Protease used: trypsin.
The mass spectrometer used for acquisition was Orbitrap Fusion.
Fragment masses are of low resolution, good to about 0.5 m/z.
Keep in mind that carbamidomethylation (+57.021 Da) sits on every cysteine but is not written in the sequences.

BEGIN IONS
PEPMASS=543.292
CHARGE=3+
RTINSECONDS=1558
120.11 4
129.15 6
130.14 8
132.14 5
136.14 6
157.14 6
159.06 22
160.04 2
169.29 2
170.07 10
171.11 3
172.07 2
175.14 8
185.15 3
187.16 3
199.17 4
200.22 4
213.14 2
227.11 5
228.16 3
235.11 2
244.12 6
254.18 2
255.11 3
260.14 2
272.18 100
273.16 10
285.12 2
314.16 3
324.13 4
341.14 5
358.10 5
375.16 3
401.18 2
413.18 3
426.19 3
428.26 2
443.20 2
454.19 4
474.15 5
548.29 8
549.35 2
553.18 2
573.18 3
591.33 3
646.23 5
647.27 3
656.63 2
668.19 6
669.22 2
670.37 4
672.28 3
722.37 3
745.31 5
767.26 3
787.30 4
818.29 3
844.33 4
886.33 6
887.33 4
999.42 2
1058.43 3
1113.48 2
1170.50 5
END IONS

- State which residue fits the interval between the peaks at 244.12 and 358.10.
  Spacing 113.98 -> asparagine (N), residue mass 114.04.

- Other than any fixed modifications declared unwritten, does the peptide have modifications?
  Negative.

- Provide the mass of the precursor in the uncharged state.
  Evaluating 3 × (m/z − 1.00728) gives 1626.854 Da.

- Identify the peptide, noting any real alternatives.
  1) WGNIVDVVVMKDPR | 99%

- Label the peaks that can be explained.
  159.06 (immonium W) | 175.14 (y1) | 244.12 (b2) | 254.18 (y2-18) | 255.11 (y2-17) | 272.18 (y2) | 341.14 (b3-17) | 358.10 (b3) | 454.19 (b4-17) | 548.29 (b10-18(2+)) | 646.23 (y5) | 745.31 (y6) | 1113.48 (b10)

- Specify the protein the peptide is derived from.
  Heterogeneous nuclear ribonucleoprotein A1 (Hrb98DE, P07909, Drosophila melanogaster), residues 54 to 67; the same sequence is also encoded elsewhere (other genes: 3).